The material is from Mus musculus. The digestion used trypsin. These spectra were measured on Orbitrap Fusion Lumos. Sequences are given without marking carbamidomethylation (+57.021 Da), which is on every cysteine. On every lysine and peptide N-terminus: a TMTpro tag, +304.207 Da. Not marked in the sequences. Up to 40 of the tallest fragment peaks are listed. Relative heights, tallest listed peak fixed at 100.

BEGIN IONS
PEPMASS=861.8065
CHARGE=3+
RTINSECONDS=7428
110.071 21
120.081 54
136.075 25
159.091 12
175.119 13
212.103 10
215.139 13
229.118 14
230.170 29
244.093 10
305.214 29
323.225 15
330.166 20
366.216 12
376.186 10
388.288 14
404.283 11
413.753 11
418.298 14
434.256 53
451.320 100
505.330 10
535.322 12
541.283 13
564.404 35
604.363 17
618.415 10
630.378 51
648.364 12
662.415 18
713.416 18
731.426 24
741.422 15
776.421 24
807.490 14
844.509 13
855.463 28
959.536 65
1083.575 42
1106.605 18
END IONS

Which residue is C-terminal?
Lysine, written K.

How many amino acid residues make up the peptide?
17 residues long.

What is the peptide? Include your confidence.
{"EPVTLDFLDAELENEIK": "confident"}

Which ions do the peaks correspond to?
y(1)	451.32
y(2)	564.40
y(4)	807.49
b(1)	434.26
b(3)	630.38
b(4)	731.43
b(5)	844.51
b(6)	959.54
b(7)	1106.61
b(4)-H2O	713.42
TL internal	215.14
LD internal	229.12
EN internal	244.09
TLD internal	330.17
LDF internal	376.19
immonium F	120.08
cleaved tag	305.21

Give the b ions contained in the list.
b1, b3, b4, b5, b6 and b7.

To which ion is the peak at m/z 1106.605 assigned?
It is b(7) at m/z 1106.605: the first 7 residues (EPVTLDF), charge 1+.

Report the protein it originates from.
Voltage-dependent calcium channel subunit alpha-2/delta-1 (Cacna2d1, O08532), residues 555 to 571.

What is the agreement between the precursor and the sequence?
A theoretical m/z of 861.8065 puts the error at 0.0 ppm.